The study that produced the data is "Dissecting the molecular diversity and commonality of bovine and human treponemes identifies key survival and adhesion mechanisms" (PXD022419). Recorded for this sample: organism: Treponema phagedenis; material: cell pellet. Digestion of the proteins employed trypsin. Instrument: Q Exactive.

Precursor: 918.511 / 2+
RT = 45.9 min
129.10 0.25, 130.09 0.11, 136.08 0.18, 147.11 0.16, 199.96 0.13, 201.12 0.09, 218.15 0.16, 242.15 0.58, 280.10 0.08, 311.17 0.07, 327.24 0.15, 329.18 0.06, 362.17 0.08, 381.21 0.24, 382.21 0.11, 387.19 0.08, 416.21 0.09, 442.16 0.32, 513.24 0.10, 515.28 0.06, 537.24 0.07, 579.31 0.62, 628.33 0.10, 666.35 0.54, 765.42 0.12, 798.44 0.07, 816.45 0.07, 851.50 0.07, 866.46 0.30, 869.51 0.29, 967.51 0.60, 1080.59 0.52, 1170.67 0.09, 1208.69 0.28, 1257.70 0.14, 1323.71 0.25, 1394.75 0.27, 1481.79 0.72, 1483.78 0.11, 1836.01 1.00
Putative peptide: AGIISADKLTTVSPTYAK (0.99)
PTMs: none; Monoisotopic mass: 1835.0040 Da; Bond coverage: 14 of 17; From protein: Glycogen synthase (glgA, A0A0B7GT63); Residues: 208-225; Neutral mass: 1835.007 Da; Stretches of unproven order: A1-I3, P14-T15
Annotation:
129.10 0.25 "y1-18", 130.09 0.11 "y1-17", 136.08 0.18 "imm Y", 147.11 0.16 "y1", 199.96 0.13 "none", 201.12 0.09 "y2-17", 218.15 0.16 "y2", 242.15 0.58 "b3", 280.10 0.08 "none", 311.17 0.07 "none", 327.24 0.15 "none", 329.18 0.06 "none", 362.17 0.08 "int PTY", 381.21 0.24 "y3", 382.21 0.11 "none", 387.19 0.08 "int ISAD", 416.21 0.09 "none", 442.16 0.32 "none", 513.24 0.10 "none", 515.28 0.06 "none", 537.24 0.07 "none", 579.31 0.62 "y5", 628.33 0.10 "b7", 666.35 0.54 "y6", 765.42 0.12 "y7", 798.44 0.07 "none", 816.45 0.07 "none", 851.50 0.07 "b9-18", 866.46 0.30 "y8", 869.51 0.29 "b9", 967.51 0.60 "y9", 1080.59 0.52 "y10", 1170.67 0.09 "b12", 1208.69 0.28 "y11", 1257.70 0.14 "b13", 1323.71 0.25 "y12", 1394.75 0.27 "y13", 1481.79 0.72 "y14", 1483.78 0.11 "none", 1836.01 1.00 "precursor"